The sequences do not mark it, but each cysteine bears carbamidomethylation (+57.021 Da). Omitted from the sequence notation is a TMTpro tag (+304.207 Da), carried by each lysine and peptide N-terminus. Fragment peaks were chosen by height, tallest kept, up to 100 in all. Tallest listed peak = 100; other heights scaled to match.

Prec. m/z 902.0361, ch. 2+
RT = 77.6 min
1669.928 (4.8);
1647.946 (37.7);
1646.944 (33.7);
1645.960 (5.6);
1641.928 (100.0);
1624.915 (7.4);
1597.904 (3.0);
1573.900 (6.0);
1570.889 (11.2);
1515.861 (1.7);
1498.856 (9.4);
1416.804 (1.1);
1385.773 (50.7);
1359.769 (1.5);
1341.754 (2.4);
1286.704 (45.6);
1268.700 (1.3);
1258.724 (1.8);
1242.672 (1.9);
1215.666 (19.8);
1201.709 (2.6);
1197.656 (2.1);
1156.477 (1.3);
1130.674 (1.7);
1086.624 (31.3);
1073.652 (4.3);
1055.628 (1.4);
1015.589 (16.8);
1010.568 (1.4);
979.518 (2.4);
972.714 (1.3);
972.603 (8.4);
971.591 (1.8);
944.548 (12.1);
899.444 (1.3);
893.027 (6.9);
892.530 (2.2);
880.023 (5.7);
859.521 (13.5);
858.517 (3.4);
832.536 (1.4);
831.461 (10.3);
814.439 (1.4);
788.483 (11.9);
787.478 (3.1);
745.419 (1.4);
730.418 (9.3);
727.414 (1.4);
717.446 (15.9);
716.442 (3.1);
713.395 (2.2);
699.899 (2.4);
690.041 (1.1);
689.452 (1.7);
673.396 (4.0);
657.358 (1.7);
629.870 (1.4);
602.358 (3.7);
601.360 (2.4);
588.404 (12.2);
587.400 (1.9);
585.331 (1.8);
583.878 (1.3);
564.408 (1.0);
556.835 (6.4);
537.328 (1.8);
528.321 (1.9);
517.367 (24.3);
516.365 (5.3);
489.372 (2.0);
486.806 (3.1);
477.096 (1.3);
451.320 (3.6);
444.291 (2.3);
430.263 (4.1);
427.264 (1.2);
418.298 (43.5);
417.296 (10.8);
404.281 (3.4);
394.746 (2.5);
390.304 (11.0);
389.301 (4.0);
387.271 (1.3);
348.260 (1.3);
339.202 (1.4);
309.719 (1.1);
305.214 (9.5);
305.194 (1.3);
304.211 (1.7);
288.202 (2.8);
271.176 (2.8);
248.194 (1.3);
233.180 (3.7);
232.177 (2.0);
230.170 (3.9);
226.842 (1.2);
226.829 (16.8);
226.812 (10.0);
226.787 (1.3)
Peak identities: y2 (288.202), y3 (387.271), y4 (444.291), y6 (602.358), y7 (673.396), y8 (730.418), y9 (831.461), y10 (944.548), y11 (1015.589), y12 (1086.624), y13 (1215.666), y14 (1286.704), y15 (1385.773), b1 (418.298), b2 (517.367), b3 (588.404), b4 (717.446), b5 (788.483), b6 (859.521), b7 (972.603), b8 (1073.652), b9 (1130.674), b10 (1201.709), b11 (1258.724), b12 (1359.769), b13 (1416.804), b14 (1515.861), y2-NH3 (271.176), y4-NH3 (427.264), y6-NH3 (585.331), y8-NH3 (713.395), y9-NH3 (814.439), y13-H2O (1197.656), y14-H2O (1268.700), a1 (390.304), a2 (489.372), a4 (689.452), prec-H2O++ (893.027), intact tag (305.214)
Peptide candidates:
- LVAEAALTGAGTGVIR, probability 99%
Precursor mass error: -0.5 ppm
Share of listed intensity explained: 52%
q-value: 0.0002
Taxon: Bdellovibrio bacteriovorus

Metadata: Sample origin: Bdellovibrio bacteriovorus HD100. Conditions of this sample: strain: HD100 and K-12 MG1655; material: cell pellet; genotype: wild type; medium: Ca/HEPES buffer. Enzyme: trypsin. Data acquired on Orbitrap Fusion Lumos.